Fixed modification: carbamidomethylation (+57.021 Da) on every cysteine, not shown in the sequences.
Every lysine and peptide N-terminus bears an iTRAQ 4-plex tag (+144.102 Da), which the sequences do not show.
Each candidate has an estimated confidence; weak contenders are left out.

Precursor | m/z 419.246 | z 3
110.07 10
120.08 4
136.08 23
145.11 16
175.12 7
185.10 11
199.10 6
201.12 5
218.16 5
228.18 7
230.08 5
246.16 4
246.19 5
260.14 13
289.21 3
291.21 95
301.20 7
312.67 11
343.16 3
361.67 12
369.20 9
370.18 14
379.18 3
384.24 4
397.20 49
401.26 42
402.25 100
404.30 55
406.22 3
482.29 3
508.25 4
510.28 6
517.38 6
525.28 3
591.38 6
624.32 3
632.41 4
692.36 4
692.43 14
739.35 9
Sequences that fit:
1. DHINDIIK, probability 99%
PTMs: only the fixed ones | Elemental formula: C50[13C]6H94N14[15N]2O16 | Calculated monoisotopic mass: 1254.7176 Da | Explained intensity: 56% | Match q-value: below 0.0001 | Protein's organism: Mus musculus | Observed mass: 1254.716 Da
Labelled peaks: [(110.07, "imm. H"), (145.11, "tag ion"), (199.10, "b2^2"), (230.08, "internal ND"), (260.14, "b1"), (291.21, "y1"), (312.67, "b4^2"), (343.16, "internal IND"), (361.67, "b5-17^2"), (369.20, "a2"), (370.18, "b5^2"), (379.18, "b2-18"), (397.20, "b2"), (404.30, "y2"), (482.29, "a3"), (510.28, "b3"), (517.38, "y3"), (624.32, "b4"), (632.41, "y4"), (739.35, "b5")]

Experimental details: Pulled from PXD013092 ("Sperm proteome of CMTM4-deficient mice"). The sample originates from Mus musculus. The sample: material: sperm; itraq mix: Cmtm4 knockout and wild type. enzyme=trypsin. For these measurements the instrument was Q Exactive.